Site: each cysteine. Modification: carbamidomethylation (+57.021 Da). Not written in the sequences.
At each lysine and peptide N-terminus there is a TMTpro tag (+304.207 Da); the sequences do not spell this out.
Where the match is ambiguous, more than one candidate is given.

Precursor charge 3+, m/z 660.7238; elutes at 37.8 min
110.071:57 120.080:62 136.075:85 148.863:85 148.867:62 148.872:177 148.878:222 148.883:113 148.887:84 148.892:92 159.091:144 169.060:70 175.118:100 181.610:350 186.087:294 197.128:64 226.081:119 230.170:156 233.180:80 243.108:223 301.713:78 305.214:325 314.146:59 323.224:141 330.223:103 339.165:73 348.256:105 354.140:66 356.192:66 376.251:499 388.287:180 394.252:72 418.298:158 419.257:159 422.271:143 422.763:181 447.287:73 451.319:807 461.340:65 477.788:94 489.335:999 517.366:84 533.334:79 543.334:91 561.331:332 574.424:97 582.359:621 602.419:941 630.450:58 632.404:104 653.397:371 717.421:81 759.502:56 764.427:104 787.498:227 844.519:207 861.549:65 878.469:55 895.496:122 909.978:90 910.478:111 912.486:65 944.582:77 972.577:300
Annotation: 186.087 [internal GQ]; 243.108 [internal NQ]; 305.214 [intact tag]; 314.146 [internal QGQ]; 348.256 [a1+]; 356.192 [internal QLN]; 376.251 [b1+]; 451.319 [y1+]; 461.340 [a2+]; 489.335 [b2+]; 574.424 [a3+]; 582.359 [y2+]; 602.419 [b3+]; 653.397 [y3+]; 759.502 [a5+]; 764.427 [y4-NH3+]; 787.498 [b5+]; 844.519 [b6+]; 878.469 [y5-NH3+]; 895.496 [y5+]; 944.582 [a7+]; 972.577 [b7+]
Sequence: ALIGQGQLNQAMK
Confidence: firm, 99%
Other possibilities: none in contention
Calculated monoisotopic mass: 1979.1483 Da | Backbone bonds with an ion: 10 of 12 | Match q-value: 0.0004 | Residues whose order the peaks leave open: G4-Q5, N9-Q10

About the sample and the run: The material is from Homo sapiens. Conditions of this sample: material: Merkel cell carcinoma cells. The digest was prepared with trypsin. Acquisition: HCD on Orbitrap Eclipse.